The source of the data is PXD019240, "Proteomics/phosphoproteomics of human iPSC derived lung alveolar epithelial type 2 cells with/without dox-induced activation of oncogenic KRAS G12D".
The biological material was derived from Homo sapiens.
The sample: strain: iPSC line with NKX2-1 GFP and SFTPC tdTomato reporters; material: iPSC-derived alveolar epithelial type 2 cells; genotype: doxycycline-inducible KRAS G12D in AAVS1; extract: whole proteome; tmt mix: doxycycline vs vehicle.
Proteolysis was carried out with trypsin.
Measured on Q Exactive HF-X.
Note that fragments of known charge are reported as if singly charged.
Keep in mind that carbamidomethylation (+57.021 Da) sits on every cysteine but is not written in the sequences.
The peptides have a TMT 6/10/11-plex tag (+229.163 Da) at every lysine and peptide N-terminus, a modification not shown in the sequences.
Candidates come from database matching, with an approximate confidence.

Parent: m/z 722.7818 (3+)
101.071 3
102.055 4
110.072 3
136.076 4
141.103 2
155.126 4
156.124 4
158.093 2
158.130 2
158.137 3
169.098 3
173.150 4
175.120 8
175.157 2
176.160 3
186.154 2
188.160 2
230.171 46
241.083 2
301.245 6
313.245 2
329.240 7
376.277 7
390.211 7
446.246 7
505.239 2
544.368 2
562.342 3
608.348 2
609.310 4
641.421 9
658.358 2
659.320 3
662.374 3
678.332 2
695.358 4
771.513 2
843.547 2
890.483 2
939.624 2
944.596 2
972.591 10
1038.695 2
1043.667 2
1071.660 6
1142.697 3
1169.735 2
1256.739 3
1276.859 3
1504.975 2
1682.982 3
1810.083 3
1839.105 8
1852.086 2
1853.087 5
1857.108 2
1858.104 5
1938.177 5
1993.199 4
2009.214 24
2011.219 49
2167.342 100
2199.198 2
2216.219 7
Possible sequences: {"VGFEVEKKGEK": 0.90}
Monoisotopic mass: 2165.3231 Da | Mass error: +0.2 ppm | Backbone bonds with an ion: 5 of 10 | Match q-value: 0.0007 | Protein's organism: Homo sapiens | Neutral mass: 2165.324 Da
Ion assignments: 230.17 -> tag ion, 376.28 -> y1, 329.24 -> b1, 301.25 -> a1, 102.06 -> E immonium, 1276.86 -> y5, 662.37 -> b4, 562.34 -> y3, 1504.98 -> y7, 890.48 -> b6